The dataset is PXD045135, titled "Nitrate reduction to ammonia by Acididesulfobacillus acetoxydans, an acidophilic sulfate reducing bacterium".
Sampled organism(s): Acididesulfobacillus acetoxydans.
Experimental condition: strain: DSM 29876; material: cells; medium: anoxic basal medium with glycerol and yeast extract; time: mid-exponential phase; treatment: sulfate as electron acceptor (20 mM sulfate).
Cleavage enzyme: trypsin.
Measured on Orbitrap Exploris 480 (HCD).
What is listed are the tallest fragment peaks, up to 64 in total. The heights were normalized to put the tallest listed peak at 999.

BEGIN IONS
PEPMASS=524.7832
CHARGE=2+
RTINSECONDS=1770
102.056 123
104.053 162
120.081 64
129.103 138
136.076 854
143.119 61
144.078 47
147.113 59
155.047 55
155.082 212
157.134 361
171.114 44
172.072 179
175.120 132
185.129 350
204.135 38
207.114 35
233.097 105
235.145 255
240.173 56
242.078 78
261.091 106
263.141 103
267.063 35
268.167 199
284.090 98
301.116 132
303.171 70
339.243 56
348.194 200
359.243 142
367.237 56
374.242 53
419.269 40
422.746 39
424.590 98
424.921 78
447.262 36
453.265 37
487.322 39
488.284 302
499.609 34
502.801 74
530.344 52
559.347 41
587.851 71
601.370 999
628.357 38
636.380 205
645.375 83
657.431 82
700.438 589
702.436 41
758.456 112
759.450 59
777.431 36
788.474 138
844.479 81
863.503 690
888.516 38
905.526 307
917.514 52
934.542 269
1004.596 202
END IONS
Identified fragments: 147.113 = y1; 204.135 = y2; 374.242 = y4; 487.322 = y5; 657.431 = y7; 788.474 = y8; 917.514 = y9; 261.091 = b2; 129.103 = y1-H2O; 233.097 = a2; 102.056 = Imm-E; 104.053 = Imm-M
Leading candidate: MEMGLIGLGK - highly likely
Chemical formula: C45H81N11O13S2
Theoretical neutral mass: 1047.5457 Da
Mass error: +5.9 ppm
Explained intensity: 11%
Backbone bonds with an ion: 7 of 9
Source protein: 6-phosphogluconate dehydrogenase, decarboxylating (DEACI_3355, A0A8S0XCN4)
Location: 1-10
Species: Acididesulfobacillus acetoxydans
Residues the ladder does not order: G4-L5, G7-L8
Further peaks fit a co-eluting peptide: LAYVLEAIR [z=2] - 175.120 = y1; 185.129 = b2; 348.194 = b3; 359.243 = y3; 447.262 = b4; 488.284 = y4; 601.370 = y5; 700.438 = y6; 863.503 = y7; 934.542 = y8